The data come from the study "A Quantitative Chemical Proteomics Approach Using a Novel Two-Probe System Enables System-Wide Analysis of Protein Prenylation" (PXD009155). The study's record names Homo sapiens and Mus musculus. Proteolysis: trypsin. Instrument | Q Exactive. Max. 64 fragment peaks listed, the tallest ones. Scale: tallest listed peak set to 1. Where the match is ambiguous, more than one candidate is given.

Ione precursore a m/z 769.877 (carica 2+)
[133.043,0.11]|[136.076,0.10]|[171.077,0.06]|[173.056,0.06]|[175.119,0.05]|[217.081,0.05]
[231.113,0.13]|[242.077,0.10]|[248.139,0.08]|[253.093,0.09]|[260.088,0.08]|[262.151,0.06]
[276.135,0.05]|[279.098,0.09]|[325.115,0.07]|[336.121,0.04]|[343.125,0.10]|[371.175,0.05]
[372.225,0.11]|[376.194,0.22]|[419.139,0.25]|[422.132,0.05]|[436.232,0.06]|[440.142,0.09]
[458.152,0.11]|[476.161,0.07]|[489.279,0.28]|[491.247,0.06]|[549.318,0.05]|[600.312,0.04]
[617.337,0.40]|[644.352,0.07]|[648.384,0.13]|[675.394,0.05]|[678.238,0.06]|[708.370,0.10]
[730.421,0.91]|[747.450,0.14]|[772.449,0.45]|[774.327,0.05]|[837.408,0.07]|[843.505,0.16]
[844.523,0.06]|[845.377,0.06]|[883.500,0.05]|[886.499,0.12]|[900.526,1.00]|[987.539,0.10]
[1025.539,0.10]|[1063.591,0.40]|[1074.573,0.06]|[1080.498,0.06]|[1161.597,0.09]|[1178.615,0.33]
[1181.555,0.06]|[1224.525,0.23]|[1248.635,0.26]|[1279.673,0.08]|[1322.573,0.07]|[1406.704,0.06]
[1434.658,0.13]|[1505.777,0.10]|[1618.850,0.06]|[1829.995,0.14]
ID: DGSTDYGILQINSR
Reliability: almost certain, 99%
PTMs: none
Chemical formula: C64H103N19O25
Theoretical neutral mass: 1537.7372 Da
Bonds covered: 12 of 13
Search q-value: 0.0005
Source protein: Lysozyme C (LYZ, P00698)
Residues: 66-79
Explained peaks: 175.119 [y(1)]; 262.151 [y(2)]; 376.194 [y(3)]; 489.279 [y(4)]; 617.337 [y(5)]; 730.421 [y(6)]; 843.505 [y(7)]; 900.526 [y(8)]; 1063.591 [y(9)]; 1178.615 [y(10)]; 1279.673 [y(11)]; 173.056 [b(2)]; 260.088 [b(3)]; 476.161 [b(5)]; 600.312 [y(5)-NH3]; 883.500 [y(8)-NH3]; 1161.597 [y(10)-NH3]; 1406.704 [y(13)-NH3]; 242.077 [b(3)-H2O]; 343.125 [b(4)-H2O]; 458.152 [b(5)-H2O]; 678.238 [b(7)-H2O]; 217.081 [TD internal]; 279.098 [DY internal]; 336.121 [DYG internal]; 136.076 [immonium Y]